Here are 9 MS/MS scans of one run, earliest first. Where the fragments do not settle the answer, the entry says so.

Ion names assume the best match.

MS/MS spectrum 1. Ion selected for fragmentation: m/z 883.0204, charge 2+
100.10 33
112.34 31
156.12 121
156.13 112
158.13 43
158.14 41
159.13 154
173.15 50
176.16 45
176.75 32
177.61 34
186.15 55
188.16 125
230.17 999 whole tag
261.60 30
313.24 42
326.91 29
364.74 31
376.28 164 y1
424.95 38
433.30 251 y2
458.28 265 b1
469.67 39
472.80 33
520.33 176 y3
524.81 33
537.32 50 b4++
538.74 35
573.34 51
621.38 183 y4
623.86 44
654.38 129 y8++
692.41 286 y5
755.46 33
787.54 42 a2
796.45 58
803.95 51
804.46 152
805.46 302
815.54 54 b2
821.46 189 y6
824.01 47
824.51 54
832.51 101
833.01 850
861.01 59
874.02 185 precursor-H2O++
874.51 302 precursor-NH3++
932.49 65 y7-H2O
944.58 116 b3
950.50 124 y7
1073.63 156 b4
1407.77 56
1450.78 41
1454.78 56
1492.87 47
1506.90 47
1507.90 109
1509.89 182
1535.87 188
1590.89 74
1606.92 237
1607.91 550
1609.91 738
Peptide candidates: {"(tmt)-K(succ)K(tmt)EEATSGK(tmt)": 0.90}
Molecular formula: C68[13C]12H136N15[15N]3O25
Residues the ladder does not order: none

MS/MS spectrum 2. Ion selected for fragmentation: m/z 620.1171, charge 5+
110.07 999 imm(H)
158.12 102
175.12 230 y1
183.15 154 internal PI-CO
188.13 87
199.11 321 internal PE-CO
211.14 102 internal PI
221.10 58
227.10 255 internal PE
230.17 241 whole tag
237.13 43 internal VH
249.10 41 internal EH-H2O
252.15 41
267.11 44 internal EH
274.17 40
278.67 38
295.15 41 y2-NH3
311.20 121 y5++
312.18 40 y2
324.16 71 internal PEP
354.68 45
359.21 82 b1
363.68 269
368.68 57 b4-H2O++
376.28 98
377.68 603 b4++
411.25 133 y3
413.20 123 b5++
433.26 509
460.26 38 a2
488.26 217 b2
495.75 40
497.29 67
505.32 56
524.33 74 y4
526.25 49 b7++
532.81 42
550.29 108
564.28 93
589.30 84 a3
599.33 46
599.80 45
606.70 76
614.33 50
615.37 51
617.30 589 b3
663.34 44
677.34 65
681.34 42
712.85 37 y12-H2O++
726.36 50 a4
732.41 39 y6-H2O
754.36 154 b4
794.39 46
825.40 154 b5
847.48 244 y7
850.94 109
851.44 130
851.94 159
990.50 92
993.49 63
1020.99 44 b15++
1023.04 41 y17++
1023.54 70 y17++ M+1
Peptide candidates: {"(tmt)-EEEHAPEPIVHREEEHAPEPIVHR as its M+1 isotope": 0.99}
Molecular formula: C132[13C]4H208N39[15N]O43
Residues the ladder does not order: P6-E7, P8-E15, H16-A17, P18-E19

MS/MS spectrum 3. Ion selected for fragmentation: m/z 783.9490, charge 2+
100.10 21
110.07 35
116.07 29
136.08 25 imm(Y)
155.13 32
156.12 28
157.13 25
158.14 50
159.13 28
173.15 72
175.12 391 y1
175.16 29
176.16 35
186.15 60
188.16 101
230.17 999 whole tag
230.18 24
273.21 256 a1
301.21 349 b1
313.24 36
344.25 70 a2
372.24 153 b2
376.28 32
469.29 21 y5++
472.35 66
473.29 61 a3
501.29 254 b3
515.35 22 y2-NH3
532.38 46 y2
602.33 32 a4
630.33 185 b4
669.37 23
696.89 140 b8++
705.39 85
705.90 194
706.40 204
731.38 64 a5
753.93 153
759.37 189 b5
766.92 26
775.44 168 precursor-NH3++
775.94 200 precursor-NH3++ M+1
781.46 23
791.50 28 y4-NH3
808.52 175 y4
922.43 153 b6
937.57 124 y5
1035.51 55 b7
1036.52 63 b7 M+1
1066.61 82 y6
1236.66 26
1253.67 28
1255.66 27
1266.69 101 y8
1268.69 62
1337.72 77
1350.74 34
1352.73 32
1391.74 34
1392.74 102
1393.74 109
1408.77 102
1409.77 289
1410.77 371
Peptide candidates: {"(tmt)-AAQ(deam)EEYIK(tmt)R": 0.99}
Molecular formula: C64[13C]8H117N15[15N]2O21
Residues the ladder does not order: none

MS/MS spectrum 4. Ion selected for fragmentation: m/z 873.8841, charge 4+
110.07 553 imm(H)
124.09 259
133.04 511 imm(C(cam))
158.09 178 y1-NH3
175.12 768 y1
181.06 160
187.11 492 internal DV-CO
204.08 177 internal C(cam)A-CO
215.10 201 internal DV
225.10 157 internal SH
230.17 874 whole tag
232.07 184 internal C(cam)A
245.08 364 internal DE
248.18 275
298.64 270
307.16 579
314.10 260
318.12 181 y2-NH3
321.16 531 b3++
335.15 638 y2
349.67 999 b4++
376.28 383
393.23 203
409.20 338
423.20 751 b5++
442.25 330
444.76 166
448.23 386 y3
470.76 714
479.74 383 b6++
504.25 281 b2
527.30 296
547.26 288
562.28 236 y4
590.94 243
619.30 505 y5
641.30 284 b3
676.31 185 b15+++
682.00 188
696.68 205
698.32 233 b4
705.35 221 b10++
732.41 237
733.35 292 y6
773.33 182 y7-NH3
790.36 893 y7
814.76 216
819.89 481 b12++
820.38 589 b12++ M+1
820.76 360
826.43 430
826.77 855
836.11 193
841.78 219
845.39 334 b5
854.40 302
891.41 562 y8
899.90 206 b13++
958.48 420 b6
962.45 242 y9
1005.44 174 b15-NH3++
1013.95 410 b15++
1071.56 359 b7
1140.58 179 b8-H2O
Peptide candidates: {"(tmt)-C(cam)NHGFILSHNNDC(cam)IDVDEC(cam)ATGNGNLC(cam)R as its M+1 isotope": 0.99}
Molecular formula: C137[13C]4H220N45[15N]O50S4
Residues the ladder does not order: C1-N2, S8-N10, N11-D12, I14-D15, V16-C19

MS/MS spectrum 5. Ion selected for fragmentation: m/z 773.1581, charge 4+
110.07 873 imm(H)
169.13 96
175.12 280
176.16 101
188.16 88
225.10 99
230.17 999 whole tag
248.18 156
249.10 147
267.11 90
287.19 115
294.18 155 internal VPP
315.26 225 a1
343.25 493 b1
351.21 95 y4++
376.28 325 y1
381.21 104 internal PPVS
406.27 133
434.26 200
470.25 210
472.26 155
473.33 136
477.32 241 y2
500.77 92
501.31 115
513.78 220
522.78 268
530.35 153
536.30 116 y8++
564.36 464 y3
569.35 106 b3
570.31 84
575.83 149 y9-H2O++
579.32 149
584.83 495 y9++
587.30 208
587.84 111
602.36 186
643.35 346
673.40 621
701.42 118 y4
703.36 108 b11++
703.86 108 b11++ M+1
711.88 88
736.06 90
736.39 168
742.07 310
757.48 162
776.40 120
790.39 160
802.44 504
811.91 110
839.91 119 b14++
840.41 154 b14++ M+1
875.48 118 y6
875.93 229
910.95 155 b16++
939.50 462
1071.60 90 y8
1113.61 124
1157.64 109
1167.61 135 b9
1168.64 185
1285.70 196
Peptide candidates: {"(tmt)-LPEGPSIEDHTSEGAAVPPVSSHSTK(tmt) as its M+2 isotope": 0.90, "(tmt)-LPEGPSEIDHTSEGAAVPPVSSHSTK(tmt) as its M+2 isotope": 0.05}
Two adjacent residues could be the other way round.
Molecular formula: C128[13C]8H217N33[15N]2O46
Residues the ladder does not order: P2-E3, G4-D9, H10-T11, S12-G14, P19-V20

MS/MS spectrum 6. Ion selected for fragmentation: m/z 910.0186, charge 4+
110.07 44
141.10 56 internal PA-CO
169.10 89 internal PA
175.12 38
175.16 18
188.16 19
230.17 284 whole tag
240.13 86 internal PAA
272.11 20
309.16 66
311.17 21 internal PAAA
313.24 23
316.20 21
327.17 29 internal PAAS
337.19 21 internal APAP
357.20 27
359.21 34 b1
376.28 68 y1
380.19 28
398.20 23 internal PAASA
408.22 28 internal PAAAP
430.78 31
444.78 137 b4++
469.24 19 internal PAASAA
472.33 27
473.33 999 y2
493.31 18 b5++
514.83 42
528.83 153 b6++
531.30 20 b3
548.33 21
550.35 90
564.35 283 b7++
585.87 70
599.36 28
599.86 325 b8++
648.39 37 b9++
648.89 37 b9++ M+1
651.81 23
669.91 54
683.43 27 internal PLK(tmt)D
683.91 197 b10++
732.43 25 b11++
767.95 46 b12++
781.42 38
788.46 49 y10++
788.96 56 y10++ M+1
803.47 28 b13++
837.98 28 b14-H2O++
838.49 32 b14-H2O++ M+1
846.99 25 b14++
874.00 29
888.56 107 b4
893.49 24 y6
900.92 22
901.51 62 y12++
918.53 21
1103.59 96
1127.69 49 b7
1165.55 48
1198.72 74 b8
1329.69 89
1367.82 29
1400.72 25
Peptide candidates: {"(tmt)-ETAK(tmt)PAAAPAPAASAAPEPLK(tmt)DSAFDPK(tmt) as its M+1 isotope": 0.99}
Molecular formula: C153[13C]16H271N35[15N]4O48
Residues the ladder does not order: T2-A3, P17-E18, P19-D22, S23-D26

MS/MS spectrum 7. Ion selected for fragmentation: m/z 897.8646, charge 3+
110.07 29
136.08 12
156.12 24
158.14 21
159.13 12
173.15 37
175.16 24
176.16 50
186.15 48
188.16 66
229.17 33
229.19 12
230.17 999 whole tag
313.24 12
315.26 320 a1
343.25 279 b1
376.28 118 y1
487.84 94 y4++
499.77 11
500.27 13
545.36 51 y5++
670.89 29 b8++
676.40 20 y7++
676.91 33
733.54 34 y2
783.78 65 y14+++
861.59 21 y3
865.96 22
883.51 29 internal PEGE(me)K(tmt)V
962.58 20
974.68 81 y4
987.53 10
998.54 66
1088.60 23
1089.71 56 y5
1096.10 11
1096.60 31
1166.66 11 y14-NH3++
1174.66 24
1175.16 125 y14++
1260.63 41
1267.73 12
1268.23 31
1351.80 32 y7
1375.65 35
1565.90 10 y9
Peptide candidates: {"(tmt)-IPEGE(me)K(tmt)VDFDDIQK(tmt)K(tmt)": 0.45, "(tmt)-IPE(me)GEK(tmt)VDFDDIQK(tmt)K(tmt)": 0.45}
The doubt is over which residue is modified.

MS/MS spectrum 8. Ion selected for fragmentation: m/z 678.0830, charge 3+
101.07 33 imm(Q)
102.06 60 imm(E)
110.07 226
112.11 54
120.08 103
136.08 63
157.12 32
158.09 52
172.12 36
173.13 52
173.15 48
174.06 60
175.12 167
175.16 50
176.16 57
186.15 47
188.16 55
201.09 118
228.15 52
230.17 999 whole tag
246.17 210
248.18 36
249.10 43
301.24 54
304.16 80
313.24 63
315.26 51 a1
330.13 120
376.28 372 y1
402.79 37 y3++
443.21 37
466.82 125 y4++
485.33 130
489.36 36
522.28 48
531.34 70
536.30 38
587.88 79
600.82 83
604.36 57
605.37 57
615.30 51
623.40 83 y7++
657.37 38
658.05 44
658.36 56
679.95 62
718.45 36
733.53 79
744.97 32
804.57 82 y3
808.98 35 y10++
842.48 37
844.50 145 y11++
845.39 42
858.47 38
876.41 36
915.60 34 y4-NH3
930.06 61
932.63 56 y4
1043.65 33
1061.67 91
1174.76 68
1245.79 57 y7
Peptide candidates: {"(tmt)-LAELEEALQK(tmt)AK(tmt) as its M+2 isotope": 0.90}
Molecular formula: C83[13C]12H163N18[15N]3O26
Residues the ladder does not order: E3-E5, E6-L8, K10-A11

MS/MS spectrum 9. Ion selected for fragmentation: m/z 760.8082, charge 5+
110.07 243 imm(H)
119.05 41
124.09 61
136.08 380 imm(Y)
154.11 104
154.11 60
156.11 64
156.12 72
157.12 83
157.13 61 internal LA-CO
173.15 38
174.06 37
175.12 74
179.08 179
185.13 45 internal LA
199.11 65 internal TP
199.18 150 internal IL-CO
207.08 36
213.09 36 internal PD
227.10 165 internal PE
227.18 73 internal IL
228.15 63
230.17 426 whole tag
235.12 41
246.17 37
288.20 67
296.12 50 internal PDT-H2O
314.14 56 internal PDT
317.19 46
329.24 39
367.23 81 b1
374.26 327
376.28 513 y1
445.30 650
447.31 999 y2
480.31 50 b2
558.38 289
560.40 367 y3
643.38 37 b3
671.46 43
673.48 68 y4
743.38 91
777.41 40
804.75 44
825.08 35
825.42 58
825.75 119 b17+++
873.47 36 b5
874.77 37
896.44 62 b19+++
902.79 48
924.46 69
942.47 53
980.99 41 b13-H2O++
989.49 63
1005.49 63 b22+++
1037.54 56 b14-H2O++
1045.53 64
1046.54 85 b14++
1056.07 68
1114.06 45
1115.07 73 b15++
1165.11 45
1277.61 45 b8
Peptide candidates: {"(tmt)-HLYTEAW(diox)DADK(tmt)ASIHVM(ox)PDTPEILLAK(tmt)": 0.70, "(tmt)-HLYTEAW(diox)DADK(tmt)ASIHVMPDTP(ox)EILLAK(tmt)": 0.10, "(tmt)-HLYTEAW(diox)DADK(tmt)ASIHVMP(ox)DTPEILLAK(tmt)": 0.10}
The doubt is over which residue is modified.

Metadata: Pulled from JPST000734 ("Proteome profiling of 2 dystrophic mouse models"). Taxon: Mus musculus. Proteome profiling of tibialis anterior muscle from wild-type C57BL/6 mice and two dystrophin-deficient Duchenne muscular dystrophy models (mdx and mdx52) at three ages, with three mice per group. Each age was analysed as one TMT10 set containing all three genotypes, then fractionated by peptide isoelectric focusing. The sample: strain: C57BL/6 background; material: tibialis anterior muscle; health: mixed: healthy and Duchenne muscular dystrophy models; time: 16 weeks of age; multiplexed genotypes: wild type, mdx, mdx52 (3 mice each); fraction: IEF fraction 70. Digestion protease: trypsin. How were the spectra acquired? On Q Exactive, using HCD.